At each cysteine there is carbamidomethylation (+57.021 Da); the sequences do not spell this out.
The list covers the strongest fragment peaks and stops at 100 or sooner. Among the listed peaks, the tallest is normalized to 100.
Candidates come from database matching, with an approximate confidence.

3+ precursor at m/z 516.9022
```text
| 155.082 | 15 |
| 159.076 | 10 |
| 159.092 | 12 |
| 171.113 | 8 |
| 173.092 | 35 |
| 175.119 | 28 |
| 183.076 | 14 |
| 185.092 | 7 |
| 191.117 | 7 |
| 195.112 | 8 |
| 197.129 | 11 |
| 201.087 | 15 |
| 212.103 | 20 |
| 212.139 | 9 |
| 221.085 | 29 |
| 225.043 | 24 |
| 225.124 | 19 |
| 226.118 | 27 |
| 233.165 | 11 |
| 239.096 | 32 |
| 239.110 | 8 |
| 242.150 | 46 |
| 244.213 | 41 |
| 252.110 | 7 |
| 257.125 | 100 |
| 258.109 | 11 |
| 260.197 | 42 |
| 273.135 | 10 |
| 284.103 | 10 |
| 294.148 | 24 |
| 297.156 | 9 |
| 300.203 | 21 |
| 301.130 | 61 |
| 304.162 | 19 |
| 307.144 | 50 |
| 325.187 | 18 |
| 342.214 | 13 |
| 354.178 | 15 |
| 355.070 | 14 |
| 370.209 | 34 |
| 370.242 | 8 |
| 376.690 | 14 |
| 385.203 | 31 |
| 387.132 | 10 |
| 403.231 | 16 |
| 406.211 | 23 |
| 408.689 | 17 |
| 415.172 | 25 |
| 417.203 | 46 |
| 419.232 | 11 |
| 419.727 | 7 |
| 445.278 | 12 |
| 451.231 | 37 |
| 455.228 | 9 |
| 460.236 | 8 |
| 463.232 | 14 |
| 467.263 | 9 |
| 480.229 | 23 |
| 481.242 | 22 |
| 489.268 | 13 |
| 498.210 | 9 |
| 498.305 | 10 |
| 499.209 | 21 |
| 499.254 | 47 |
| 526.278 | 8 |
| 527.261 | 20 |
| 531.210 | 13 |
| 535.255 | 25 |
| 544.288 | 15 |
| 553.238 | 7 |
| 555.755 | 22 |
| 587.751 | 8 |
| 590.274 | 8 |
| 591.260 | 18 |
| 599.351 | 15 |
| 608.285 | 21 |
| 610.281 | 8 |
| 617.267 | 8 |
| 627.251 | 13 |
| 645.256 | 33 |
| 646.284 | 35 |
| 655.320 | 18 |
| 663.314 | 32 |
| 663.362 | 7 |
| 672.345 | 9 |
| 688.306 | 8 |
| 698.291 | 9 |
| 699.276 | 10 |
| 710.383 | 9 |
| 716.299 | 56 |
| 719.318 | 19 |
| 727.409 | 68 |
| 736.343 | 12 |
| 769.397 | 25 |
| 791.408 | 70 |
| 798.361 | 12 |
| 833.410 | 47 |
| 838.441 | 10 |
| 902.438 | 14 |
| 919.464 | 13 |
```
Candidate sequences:
1. YHNTEAPQQWM(+15.99)K - very strong
Modified residues: oxidation on M11 | Molecular formula: C68H97N19O21S | Intensity explained: 26% | Cleavages seen: 8 of 11
Fragment matches: y2 = 294.148; y3 = 480.229; y4 = 608.285; y5 = 736.343; y6++ = 417.203; b2 = 301.130; b3 = 415.172; b5 = 645.256; b6 = 716.299; y4-CH4SO = 544.288; y4-H2O = 590.274; y4-NH3 = 591.260; y5-CH4SO = 672.345; y5-NH3 = 719.318; y6-CH4SO = 769.397; y6-CH4SO++ = 385.203; y6-NH3++ = 408.689; b4-H2O = 498.210; b5-H2O = 627.251; b6-H2O = 698.291; b6-NH3 = 699.276; a2 = 273.135; a5 = 617.267; a6 = 688.306; internal-APQ = 297.156; internal-PQQ = 354.178; Imm-W = 159.092
Further peaks fit a co-eluting peptide: EAGLQEVCK (2+), giving b2 = 201.087; b3 = 258.109; y2 = 307.144; y3 = 406.211; b5 = 499.254; y4 = 535.255; y5 = 663.314

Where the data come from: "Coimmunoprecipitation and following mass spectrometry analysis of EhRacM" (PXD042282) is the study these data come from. Source organism: Entamoeba histolytica HM-1:IMSS. Sample details: strain: HM-1:IMSS; material: trophozoites; genotype: HA-EhRacM overexpression; treatment: DSP crosslinking; medium: BIS medium; extract: anti-HA co-immunoprecipitation eluate. The peptides result from digestion with trypsin. Data were collected on Orbitrap Fusion Lumos.